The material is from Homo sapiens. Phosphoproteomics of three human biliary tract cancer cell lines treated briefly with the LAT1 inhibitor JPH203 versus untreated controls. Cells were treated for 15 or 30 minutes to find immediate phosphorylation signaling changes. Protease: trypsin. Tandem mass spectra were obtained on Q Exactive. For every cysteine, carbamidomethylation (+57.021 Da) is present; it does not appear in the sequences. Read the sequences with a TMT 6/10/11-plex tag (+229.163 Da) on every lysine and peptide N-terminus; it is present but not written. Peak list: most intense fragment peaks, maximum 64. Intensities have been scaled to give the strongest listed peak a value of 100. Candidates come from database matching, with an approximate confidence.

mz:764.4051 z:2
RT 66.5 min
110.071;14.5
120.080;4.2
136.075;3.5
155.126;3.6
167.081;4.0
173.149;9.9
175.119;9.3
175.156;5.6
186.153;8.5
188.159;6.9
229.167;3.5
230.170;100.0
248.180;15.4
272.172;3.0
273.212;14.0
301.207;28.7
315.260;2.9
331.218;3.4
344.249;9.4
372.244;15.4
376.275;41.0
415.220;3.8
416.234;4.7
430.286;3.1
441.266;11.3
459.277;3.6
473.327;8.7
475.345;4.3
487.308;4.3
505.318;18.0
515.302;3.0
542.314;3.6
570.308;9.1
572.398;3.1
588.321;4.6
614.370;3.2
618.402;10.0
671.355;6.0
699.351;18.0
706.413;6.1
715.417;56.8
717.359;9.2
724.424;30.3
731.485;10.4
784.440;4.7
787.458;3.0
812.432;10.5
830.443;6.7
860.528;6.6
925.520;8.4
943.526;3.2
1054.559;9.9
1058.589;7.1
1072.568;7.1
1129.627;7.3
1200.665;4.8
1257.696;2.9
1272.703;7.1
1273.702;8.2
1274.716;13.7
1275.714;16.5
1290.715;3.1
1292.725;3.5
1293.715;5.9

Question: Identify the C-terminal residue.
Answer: K = lysine.

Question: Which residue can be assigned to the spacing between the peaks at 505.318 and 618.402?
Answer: They sit 113.084 apart, and that matches leucine or isoleucine (L/I) (residue mass 113.084).

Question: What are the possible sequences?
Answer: AAS(ph)EELLEK
Chance of being right: 99%

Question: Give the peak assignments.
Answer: 376.28 y1, 505.32 y2, 618.40 y3, 731.49 y4, 860.53 y5, 301.21 b1, 372.24 b2, 487.31 y2-H2O, 1058.59 y7-H3PO4, 1129.63 y8-H3PO4, 441.27 b3-H3PO4, 570.31 b4-H3PO4, 699.35 b5-H3PO4, 812.43 b6-H3PO4, 925.52 b7-H3PO4, 1054.56 b8-H3PO4, 273.21 a1, 344.25 a2, 715.42 p-H3PO4++, 230.17 cleaved tag

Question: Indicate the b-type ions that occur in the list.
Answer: b1 and b2.

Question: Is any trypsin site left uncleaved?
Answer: Missed sites: 0.

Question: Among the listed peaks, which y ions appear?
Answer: y1, y2, y3, y4 and y5.